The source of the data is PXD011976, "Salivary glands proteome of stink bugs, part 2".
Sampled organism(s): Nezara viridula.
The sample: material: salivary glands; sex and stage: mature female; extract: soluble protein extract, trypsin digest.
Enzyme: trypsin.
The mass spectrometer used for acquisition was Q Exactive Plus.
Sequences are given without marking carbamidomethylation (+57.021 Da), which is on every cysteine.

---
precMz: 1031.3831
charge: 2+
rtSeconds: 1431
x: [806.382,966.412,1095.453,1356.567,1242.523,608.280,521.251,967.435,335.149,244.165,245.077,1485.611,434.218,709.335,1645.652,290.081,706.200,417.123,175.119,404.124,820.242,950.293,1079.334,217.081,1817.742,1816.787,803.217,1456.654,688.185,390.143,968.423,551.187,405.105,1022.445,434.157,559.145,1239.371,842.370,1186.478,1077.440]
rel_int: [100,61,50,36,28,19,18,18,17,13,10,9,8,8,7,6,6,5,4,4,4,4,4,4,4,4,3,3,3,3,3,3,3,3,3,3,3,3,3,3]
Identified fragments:
| m/z | ion |
|---|---|
| 175.12 | y1 +R |
| 335.15 | y2 +C |
| 434.22 | y3 +V |
| 521.25 | y4 +S |
| 608.28 | y5 +S |
| 709.34 | y6 +T |
| 806.38 | y7 +P |
| 966.41 | y8 +C |
| 1095.45 | y9 +E |
| 1242.52 | y10 +F |
| 1356.57 | y11 +N |
| 1485.61 | y12 +E |
| 1645.65 | y13 +C |
| 245.08 | b2 +DE |
| 417.12 | b4 +GD |
| 706.20 | b6 +CE |
| 820.24 | b7 +N |
| 1077.44 | y9-H2O |
| 559.15 | b5-H2O |
| 688.19 | b6-H2O |
| 803.22 | b7-NH3 |
| 1079.33 | b9-NH3 |
| 217.08 | a2 |
| 290.08 | int(CE) |
| 404.12 | int(CEN) |
| 405.11 | int(DCE) |
Peptide call: DEGDCENFECPTSSVCR (99%)
Formula: C79H120N24O35S3; Matched intensity: 86%; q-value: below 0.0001; Protein: Nidogen (NEZAVI_LOCUS6249, A0A9P0H642); Position in protein: 702-718; Organism: Nezara viridula; Precursor neutral mass: 2060.752 Da